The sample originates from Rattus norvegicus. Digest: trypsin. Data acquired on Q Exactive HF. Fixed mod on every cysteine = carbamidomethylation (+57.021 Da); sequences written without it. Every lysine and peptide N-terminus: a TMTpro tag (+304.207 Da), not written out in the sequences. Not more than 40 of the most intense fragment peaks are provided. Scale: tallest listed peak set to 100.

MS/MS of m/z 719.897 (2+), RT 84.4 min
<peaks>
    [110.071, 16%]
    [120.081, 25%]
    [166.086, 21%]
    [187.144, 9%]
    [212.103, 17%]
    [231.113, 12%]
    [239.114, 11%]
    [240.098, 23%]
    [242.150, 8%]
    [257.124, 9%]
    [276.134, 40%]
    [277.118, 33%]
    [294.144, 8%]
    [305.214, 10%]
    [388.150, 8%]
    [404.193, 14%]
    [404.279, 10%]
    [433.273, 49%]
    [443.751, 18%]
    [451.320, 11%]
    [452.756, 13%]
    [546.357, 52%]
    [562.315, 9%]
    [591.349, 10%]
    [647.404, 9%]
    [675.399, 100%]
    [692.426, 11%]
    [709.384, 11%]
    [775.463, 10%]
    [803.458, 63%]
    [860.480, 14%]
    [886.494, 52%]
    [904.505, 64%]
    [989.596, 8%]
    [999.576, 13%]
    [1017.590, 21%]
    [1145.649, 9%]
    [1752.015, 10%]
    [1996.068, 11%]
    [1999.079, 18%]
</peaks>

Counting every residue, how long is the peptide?
9 residues long.

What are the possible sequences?
* QLEQTLQQF 99%

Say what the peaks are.
y1 at 166.09; y2 at 294.14; b1 at 433.27; b2 at 546.36; b3 at 675.40; b4 at 803.46; b5 at 904.51; b6 at 1017.59; b7 at 1145.65; y2-H2O at 276.13; y2-NH3 at 277.12; y3-H2O at 404.19; b5-H2O at 886.49; b6-H2O at 999.58; a3 at 647.40; a4 at 775.46; a6 at 989.60; int. LQ at 242.15; int. QQ at 257.12; imm. F at 120.08; cleaved tag at 305.21

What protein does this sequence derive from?
Arfaptin-2 (Arfip2, Q6AY65), residues 315 to 323.

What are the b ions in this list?
b1, b2, b3, b4, b5, b6 and b7.